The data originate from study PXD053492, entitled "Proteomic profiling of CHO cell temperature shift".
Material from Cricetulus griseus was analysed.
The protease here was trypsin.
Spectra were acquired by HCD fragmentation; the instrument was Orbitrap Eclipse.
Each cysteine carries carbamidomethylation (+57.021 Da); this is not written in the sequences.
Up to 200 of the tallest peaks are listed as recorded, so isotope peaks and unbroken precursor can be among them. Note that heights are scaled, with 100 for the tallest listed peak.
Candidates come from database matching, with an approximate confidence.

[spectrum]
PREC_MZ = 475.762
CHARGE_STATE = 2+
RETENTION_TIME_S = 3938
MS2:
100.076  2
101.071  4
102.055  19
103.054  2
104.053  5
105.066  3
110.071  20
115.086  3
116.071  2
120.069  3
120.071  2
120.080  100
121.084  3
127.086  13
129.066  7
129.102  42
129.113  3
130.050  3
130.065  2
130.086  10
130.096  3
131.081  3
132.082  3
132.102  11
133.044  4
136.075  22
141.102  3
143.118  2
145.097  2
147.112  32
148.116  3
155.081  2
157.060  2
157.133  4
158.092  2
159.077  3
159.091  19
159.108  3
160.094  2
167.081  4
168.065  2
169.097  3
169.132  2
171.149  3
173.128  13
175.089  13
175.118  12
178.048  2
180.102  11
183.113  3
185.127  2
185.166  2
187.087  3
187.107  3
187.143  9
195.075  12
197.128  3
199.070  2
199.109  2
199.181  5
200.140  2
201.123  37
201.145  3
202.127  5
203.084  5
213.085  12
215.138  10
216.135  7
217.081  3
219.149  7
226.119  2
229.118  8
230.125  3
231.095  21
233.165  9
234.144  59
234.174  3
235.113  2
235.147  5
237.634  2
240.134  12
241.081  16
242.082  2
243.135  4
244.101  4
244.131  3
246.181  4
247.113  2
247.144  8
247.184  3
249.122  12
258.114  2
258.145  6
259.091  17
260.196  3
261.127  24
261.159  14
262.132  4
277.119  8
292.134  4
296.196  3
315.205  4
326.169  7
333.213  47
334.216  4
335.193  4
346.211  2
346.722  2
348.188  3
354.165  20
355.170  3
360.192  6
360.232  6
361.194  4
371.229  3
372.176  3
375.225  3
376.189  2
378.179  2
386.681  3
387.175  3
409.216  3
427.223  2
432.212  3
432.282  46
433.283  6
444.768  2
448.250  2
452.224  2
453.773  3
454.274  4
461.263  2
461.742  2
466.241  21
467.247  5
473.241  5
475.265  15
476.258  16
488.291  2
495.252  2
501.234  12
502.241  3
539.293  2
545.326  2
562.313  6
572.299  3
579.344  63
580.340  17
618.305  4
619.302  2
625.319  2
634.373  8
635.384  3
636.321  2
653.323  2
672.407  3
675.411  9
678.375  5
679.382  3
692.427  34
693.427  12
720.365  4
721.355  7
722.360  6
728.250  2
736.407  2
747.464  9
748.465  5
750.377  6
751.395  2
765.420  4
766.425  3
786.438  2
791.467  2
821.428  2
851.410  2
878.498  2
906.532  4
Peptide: EELFVVSK
Reliability: 99%
Mods: none
Monoisotopic mass: 949.5120 Da
Backbone bonds with an ion: 6 of 7
Order not fixed by the main ion series: none
Ions assigned:
102.055 a1
120.080 immonium F
121.084 immonium F 13C
129.102 y1-H2O
130.086 y1-NH3
147.112 y1
148.116 y1 13C
169.097 internal VS-H2O
187.107 internal VS
215.138 internal EL-CO
216.135 y2-H2O
219.149 internal FV-CO
231.095 a2
233.165 internal LF-CO
234.144 y2
235.147 y2 13C
241.081 b2-H2O
242.082 b2-H2O 13C
243.135 internal EL
247.144 internal FV
259.091 b2
261.159 internal LF
315.205 y3-H2O
333.213 y3
334.216 y3 13C
346.211 internal FVV
346.722 y6^2+
354.165 b3-H2O
355.170 b3-H2O 13C
372.176 b3
432.282 y4
433.283 y4 13C
501.234 b4-H2O
502.241 b4-H2O 13C
562.313 y5-NH3
579.344 y5
618.305 b5
675.411 y6-NH3
692.427 y6
693.427 y6 13C